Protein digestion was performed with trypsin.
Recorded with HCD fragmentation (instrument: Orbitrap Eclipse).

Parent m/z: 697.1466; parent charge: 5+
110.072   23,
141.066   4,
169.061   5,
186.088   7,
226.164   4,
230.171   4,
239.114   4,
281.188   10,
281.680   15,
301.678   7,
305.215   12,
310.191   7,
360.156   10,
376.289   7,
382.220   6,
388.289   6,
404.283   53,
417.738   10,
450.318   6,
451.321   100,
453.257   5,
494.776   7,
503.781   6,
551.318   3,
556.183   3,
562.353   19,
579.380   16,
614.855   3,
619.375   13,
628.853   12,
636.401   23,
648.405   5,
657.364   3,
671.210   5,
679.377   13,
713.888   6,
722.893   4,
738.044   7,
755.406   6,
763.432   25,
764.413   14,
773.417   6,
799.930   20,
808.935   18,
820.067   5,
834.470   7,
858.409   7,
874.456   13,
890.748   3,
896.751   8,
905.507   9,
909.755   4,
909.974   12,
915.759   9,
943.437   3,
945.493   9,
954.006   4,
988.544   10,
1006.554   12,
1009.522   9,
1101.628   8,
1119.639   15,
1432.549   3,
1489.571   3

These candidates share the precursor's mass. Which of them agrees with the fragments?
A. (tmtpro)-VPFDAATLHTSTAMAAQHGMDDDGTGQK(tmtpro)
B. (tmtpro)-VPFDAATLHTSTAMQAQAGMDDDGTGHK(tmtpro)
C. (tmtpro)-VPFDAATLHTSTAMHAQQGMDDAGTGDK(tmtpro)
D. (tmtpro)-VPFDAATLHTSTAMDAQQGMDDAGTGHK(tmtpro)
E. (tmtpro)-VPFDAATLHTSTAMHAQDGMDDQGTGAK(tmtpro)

(tmtpro)-VPFDAATLHTSTAMAAQHGMDDDGTGQK(tmtpro), choice A. Counting the matched b and y ions gives 25 for A, 15 for B, 16 for C, 15 for D and 17 for E.

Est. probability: 0.99
What each peak is:
* 451.321 = y1
* 404.283 = b1
* 763.432 = b4
* 636.401 = y3
* 110.072 = immonium H
* 799.930 = b13-H2O 2+
* 562.353 = y2-NH3
* 808.935 = b13 2+
* 579.380 = y2
* 281.680 = y2-NH3 2+
* 1119.639 = b8
* 764.413 = b12-H2O 2+
* 874.456 = b14 2+
* 679.377 = b10 2+
* 619.375 = y3-NH3
* 628.853 = b9 2+
* 305.215 = intact tag
* 909.974 = b15 2+
* 1006.554 = b7
* 988.544 = b7-H2O
* 360.156 = internal PFD
* 1009.522 = b17 2+
* 945.493 = b16 2+
* 905.507 = b6
* 915.759 = b24 3+
* 1101.628 = b8-H2O
* 896.751 = b23 3+
* 310.191 = y3-NH3 2+
* 834.470 = b5
* 376.289 = a1
* 186.088 = internal GQ
* 858.409 = b22 3+
* 738.044 = b19 3+
* 773.417 = b12 2+
* 713.888 = b11-H2O 2+
* 820.067 = b21 3+
* 648.405 = b3
* 239.114 = internal HT
* 226.164 = y1 2+
* 722.893 = b11 2+